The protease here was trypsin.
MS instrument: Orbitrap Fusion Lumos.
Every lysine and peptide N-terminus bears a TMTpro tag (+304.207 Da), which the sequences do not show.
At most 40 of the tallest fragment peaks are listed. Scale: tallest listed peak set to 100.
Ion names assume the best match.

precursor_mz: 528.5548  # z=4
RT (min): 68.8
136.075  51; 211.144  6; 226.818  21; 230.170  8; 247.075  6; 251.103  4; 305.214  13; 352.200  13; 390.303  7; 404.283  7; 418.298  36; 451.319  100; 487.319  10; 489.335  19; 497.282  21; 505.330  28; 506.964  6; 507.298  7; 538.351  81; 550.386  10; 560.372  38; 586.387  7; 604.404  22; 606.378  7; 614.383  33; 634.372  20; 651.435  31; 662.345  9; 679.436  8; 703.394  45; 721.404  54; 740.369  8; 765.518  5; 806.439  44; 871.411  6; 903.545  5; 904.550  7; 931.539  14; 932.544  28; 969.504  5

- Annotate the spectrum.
  451.319 (y1 +K); 550.386 (y2 +V); 679.436 (y3 +E); 662.345 (y9^2); 404.283 (b1 +V); 505.330 (b2 +T); 604.404 (b3 +V); 487.319 (b2-H2O); 586.387 (b3-H2O); 305.214 (cleaved tag)

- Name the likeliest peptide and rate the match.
  VTVIATGFDSHEVK
How sure: 99%
Likely interfering peptide: ISESPLLSK (3+), giving 538.351 (y2); 634.372 (b3); 651.435 (y3); 721.404 (b4); 931.539 (b6)